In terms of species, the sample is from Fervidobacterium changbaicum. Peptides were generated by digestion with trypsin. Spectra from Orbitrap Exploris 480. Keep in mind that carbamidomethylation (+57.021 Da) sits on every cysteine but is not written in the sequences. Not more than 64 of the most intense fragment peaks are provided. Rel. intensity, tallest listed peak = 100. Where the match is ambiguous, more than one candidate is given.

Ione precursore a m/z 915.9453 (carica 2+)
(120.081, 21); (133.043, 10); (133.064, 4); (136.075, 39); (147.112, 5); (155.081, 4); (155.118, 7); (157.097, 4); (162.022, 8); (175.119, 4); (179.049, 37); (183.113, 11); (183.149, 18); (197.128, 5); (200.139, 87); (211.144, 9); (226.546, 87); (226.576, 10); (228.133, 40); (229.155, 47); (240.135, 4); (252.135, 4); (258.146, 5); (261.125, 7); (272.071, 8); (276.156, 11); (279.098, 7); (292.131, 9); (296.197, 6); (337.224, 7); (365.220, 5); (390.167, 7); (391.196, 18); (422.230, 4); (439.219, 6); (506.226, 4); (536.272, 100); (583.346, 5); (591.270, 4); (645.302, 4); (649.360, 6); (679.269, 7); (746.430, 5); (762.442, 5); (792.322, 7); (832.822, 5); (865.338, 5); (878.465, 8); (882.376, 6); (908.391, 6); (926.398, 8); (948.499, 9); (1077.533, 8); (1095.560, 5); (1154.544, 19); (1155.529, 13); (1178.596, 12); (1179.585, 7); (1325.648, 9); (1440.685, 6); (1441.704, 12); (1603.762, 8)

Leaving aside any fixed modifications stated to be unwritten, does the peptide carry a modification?
No.

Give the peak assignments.
120.081,imm F
136.075,imm Y
147.112,y1
183.149,int. LP-28
200.139,a2
211.144,int. LP
228.133,b2
258.146,y2-18
261.125,int. PY
276.156,y2
279.098,int. YD
390.167,int. PYE
391.196,b3
439.219,y3
506.226,b4
536.272,y4
649.360,y5
762.442,y6
948.499,y8
1077.533,y9
1178.596,y10
1325.648,y11
1440.685,y12
1603.762,y13

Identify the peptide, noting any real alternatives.
1) NLYDFTEADLLPYEK - firm

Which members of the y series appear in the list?
y1, y2, y3, y4, y5, y6, y8, y9, y10, y11, y12 and y13.

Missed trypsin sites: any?
None.